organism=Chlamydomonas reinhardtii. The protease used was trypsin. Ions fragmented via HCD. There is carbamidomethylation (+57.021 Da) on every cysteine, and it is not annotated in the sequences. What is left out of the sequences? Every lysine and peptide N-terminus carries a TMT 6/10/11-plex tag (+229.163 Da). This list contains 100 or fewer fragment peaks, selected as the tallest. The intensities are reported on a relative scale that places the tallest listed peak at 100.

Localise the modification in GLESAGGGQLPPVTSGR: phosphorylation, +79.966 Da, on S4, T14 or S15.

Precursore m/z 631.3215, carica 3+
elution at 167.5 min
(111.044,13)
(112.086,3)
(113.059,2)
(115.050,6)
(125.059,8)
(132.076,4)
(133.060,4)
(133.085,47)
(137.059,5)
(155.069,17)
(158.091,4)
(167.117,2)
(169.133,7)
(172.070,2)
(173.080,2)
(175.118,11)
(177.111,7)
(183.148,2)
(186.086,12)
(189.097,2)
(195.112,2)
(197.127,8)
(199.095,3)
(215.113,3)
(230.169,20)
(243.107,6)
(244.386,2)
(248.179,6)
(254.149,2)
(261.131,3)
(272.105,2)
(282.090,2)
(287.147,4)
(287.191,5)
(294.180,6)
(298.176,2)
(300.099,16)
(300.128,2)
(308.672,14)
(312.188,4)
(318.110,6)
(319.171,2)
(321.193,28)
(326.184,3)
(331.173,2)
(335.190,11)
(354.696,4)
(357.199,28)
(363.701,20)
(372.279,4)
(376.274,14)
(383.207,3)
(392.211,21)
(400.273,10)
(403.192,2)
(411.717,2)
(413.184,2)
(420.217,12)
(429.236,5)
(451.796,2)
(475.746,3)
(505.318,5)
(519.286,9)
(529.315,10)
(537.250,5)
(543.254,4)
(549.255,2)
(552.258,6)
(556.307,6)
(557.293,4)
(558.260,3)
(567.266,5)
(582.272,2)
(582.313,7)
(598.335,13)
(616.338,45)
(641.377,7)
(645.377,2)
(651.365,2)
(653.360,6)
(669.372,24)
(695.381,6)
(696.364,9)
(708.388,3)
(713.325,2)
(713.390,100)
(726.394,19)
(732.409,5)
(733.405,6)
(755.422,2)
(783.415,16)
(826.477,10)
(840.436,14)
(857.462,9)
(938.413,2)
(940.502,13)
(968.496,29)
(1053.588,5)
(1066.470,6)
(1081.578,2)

S4 carries the modification: GLES(ph)AGGGQLPPVTSGR. Putting the modification on S4 matches y6^2 at 308.672, y7^2 at 357.199 and y7 at 713.390; putting it on T14 does not. Looking at y6^2 at 308.672, y7^2 at 357.199 and y7 at 713.390, the match is with S4, not with S15.

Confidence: 0.99
Ions assigned: imm(R-NH3) 112.086, internal GG 115.050, y1-NH3 158.091, internal PP-CO 167.117, internal PV-CO 169.133, internal GGG 172.070, y1 175.118, internal GQ 186.086, internal PP 195.112, internal PV 197.127, y2-NH3 215.113, cleaved tag 230.169, internal GGQ 243.107, b1 287.191, internal PPV 294.180, internal PVT 298.176, internal GGGQ 300.128, y6^2 308.672, y3 319.171, y7^2 357.199, a2 372.279, b2 400.273, y4-NH3 403.192, y4 420.217, y5 519.286, b3 529.315, b4-H3PO4 598.335, y6 616.338, b5-H3PO4 669.372, y7-H2O 695.381, y7-NH3 696.364, y7 713.390, b6-H3PO4 726.394, b7-H3PO4 783.415, y8 826.477, b8-H3PO4 840.436, b8 938.413, b9-H3PO4 968.496, b9 1066.470, b10-H3PO4 1081.578